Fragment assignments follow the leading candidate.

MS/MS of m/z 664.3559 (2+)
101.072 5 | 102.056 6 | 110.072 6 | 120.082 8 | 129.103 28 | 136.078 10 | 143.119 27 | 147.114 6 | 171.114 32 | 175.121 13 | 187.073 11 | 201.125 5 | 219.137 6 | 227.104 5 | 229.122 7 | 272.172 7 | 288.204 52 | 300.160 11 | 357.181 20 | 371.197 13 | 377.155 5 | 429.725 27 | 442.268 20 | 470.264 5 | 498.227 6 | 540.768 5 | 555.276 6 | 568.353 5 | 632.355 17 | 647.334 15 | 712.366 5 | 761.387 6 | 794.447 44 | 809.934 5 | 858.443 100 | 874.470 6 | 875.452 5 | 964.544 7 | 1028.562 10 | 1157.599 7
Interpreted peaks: y1 at 147.114, y6 at 632.355, y7 at 761.387, y8 at 858.443, y8^2+ at 429.725, y10 at 1028.562, y11 at 1157.599, b2 at 171.114, b3 at 300.160, b4 at 357.181, b5 at 470.264, y1-H2O at 129.103, y2-NH3 at 201.125, y6-CH4SO at 568.353, y8-CH4SO at 794.447, a2 at 143.119, a5 at 442.268, int. EG at 187.073, int. PE at 227.104, int. VE at 229.122, E immonium at 102.056
Proposed sequence: AVEGLPEGPIM(ox)AK
P(correct): 98%
Monoisotopic mass: 1326.6853 Da | Error: +9.0 ppm | Share of listed intensity explained: 68% | Backbone bonds with an ion: 7 of 12 | Protein match: NADH-quinone oxidoreductase subunit D (nuoD, A0A1M6KVT4) | Protein positions: 273-285 | Specificity: one end was not made by the enzyme

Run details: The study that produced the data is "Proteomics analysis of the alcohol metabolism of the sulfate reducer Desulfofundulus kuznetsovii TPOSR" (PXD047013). Species: Desulfofundulus sp. TPOSR. Conditions of this sample: strain: TPOSR (DSM 110707); genome: GCF_011393055.1; material: cells; treatment: methanol (20 mM) as electron donor; time: mid-exponential phase. The sample was digested using trypsin. Measured on Orbitrap Exploris 480 (HCD).